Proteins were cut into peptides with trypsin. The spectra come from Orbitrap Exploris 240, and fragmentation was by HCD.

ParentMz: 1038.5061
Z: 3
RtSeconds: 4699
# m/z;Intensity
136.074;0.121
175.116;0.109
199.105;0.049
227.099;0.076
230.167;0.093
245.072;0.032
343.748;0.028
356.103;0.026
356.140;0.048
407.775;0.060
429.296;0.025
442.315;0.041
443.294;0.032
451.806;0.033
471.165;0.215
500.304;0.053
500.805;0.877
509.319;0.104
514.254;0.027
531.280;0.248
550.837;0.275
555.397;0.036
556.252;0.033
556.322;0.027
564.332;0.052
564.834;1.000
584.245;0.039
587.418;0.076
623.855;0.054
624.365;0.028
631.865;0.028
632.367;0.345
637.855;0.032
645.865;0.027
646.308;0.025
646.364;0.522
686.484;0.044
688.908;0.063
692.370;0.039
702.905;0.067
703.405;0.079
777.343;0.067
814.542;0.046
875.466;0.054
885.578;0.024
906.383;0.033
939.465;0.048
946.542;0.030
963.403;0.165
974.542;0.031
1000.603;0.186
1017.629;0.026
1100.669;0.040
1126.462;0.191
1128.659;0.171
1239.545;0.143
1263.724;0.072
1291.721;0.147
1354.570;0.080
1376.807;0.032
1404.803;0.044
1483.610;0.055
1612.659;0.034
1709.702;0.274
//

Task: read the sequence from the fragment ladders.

The precursor has m/z 1038.5061 and charge 3+, which gives a neutral mass of 3112.496 Da.

y-ion series, C-terminus onward, starting at 19.018 (water plus a proton):
y1 175.116: +156.098 = R
y? 531.280: +356.164 = a gap (residues unknown)
y? 646.308: +115.028 = D
y? 777.343: +131.035 = M
y? 906.383: +129.040 = E
y? 963.403: +57.020 = G
y? 1126.462: +163.059 = Y
y? 1239.545: +113.083 = L/I
y? 1354.570: +115.025 = D
y? 1483.610: +129.040 = E
y? 1612.659: +129.049 = E
y? 1709.702: +97.043 = P
Last y ion to whole peptide (MH+): 1403.80 = a gap (residues unknown)

Start at 1.007 (a proton) and follow the b series from the N-terminus:
b1 587.418: +586.411 = K(+229.16) with the terminal +229.16
b2 686.484: +99.066 = V
b3 814.542: +128.058 = Q
b4 885.578: +71.036 = A
b5 1000.603: +115.025 = D
b6 1128.659: +128.056 = Q
b7 1291.721: +163.062 = Y
b8 1404.803: +113.082 = L/I

That gives [TMT6plex]-K[TMT6plex]VQADQYLPEEDLYGEMD{356.164}R; these steps do not settle the rest. L is written for L/I.

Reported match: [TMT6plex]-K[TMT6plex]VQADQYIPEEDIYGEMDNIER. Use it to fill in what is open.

356.164 = NIE (calculated 356.170)
The peptide's calculated mass is 3112.543 Da.

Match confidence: 99%
Peaks accounted for: 136.074 [Imm-Y], 175.116 [y1], 199.105 [PE-CO internal], 227.099 [PE internal], 230.167 [intact tag], 245.072 [ED internal], 343.748 [b2 2+], 356.140 [PEE internal], 407.775 [b3 2+], 443.294 [b4 2+], 471.165 [PEED internal], 500.805 [b5 2+], 514.254 [y4-NH3], 531.280 [y4], 556.322 [b6-NH3 2+], 564.834 [b6 2+], 584.245 [PEEDI internal], 587.418 [b1], 637.855 [b7-NH3 2+], 646.308 [y5], 646.364 [b7 2+], 686.484 [b2], 702.905 [b8 2+], 703.405 [b8 2+ iso1], 777.343 [y6], 814.542 [b3], 885.578 [b4], 906.383 [y7], 963.403 [y8], 1000.603 [b5], 1100.669 [a6], 1126.462 [y9], 1128.659 [b6], 1239.545 [y10], 1263.724 [a7], 1291.721 [b7], 1354.570 [y11], 1376.807 [a8], 1404.803 [b8], 1483.610 [y12], 1612.659 [y13], 1709.702 [y14]